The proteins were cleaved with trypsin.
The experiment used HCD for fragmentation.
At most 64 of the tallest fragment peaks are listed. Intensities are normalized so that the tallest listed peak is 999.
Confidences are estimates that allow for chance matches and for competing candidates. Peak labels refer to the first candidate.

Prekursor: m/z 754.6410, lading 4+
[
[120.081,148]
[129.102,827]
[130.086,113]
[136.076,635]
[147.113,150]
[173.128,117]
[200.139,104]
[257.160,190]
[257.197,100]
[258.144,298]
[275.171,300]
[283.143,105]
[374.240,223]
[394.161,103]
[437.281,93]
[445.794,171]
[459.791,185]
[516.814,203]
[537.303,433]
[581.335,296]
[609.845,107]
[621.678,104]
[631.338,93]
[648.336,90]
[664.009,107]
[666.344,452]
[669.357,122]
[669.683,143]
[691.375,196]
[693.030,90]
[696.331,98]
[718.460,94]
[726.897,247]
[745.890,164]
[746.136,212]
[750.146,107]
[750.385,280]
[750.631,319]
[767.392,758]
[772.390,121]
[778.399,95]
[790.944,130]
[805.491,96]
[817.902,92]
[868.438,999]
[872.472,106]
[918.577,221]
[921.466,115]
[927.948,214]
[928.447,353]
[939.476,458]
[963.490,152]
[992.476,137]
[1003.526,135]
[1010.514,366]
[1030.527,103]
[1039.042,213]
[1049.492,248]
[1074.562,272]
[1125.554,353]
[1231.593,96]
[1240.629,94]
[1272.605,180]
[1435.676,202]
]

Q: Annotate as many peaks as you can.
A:
| m/z | ion |
|---|---|
| 147.113 | y1 |
| 275.171 | y2 |
| 374.240 | y3 |
| 537.303 | y4 |
| 666.344 | y5 |
| 767.392 | y6 |
| 868.438 | y7 |
| 939.476 | y8 |
| 1010.514 | y9 |
| 1272.605 | y11 |
| 1435.676 | y12 |
| 817.902 | y14++ |
| 927.948 | y16++ |
| 992.476 | y17++ |
| 1049.492 | y18++ |
| 257.197 | b2 |
| 129.102 | b2++ |
| 718.460 | b6 |
| 805.491 | b7 |
| 918.577 | b8 |
| 459.791 | b8++ |
| 516.814 | b9++ |
| 581.335 | b10++ |
| 609.845 | b11++ |
| 691.375 | b12++ |
| 726.897 | b13++ |
| 790.944 | b14++ |
| 872.472 | b15++ |
| 1003.526 | b17++ |
| 669.357 | b17+++ |
| 1039.042 | b18++ |
| 693.030 | b18+++ |
| 1074.562 | b19++ |
| 750.385 | b20+++ |
| 130.086 | y1-NH3 |
| 257.160 | y2-H2O |
| 258.144 | y2-NH3 |
| 648.336 | y5-H2O |
| 921.466 | y8-H2O |
| 1030.527 | b18-NH3++ |
| 750.146 | p-H2O++++ |
| 200.139 | int. AK |
| 394.161 | int. TEY |
| 120.081 | imm. F |
| 136.076 | imm. Y |
| 928.447 | y16++ iso1 |

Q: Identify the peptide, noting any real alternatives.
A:
1. KKGKIYSLNEGYAKYFDAATTEYVQK: very strong